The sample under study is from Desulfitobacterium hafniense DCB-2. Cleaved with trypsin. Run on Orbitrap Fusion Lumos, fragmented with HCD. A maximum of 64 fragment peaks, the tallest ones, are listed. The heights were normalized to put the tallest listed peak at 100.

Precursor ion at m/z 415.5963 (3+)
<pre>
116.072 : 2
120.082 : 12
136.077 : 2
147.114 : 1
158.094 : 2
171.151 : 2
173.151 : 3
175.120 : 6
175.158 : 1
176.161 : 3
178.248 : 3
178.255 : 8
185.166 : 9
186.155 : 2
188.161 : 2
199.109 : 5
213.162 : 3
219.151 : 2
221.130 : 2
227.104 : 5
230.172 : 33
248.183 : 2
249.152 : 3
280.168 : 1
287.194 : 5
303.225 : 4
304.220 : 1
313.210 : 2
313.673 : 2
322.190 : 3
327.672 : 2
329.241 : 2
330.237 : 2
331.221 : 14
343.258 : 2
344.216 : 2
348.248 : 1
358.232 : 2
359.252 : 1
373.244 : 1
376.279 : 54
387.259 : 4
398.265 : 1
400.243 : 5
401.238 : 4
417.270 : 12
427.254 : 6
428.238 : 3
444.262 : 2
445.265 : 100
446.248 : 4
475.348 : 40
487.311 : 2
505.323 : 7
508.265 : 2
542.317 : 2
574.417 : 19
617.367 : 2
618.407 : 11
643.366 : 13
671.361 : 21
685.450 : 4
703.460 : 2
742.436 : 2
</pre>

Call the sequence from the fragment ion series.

Given a precursor m/z of 415.5963 and a charge of 3+, the neutral mass equals 1243.767 Da.

y ions, from the C-terminus, starting at water plus a proton (19.018):
y1 376.279: +357.261 = K(+229.16)
y2 475.348: +99.069 = V
y3 574.417: +99.069 = V
y4 703.460: +129.043 = E
Remaining mass between the last y ion and MH+: 541.31 = an unresolved gap

b ladder as read from the N-terminus, with a proton (1.007) as the base:
b1 331.221: +330.214 = T with the terminal +229.16
b2 445.265: +114.044 = N
b3 542.317: +97.052 = P
b4 671.361: +129.044 = E
What remains between the final b ion and the whole peptide (MH+, less water)? 555.40 = an unresolved gap

The peptide [TMT6plex]-TNPEVVK[TMT6plex] is the match, with a theoretical mass of 1243.754 Da.

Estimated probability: 99%
Annotation: [(199.109, "PE-28 internal"), (227.104, "PE internal"), (230.172, "whole tag"), (303.225, "a1"), (331.221, "b1"), (359.252, "y1-17"), (376.279, "y1"), (417.270, "a2"), (427.254, "b2-18"), (428.238, "b2-17"), (445.265, "b2"), (475.348, "y2"), (542.317, "b3"), (574.417, "y3"), (643.366, "a4"), (671.361, "b4"), (685.450, "y4-18"), (703.460, "y4")]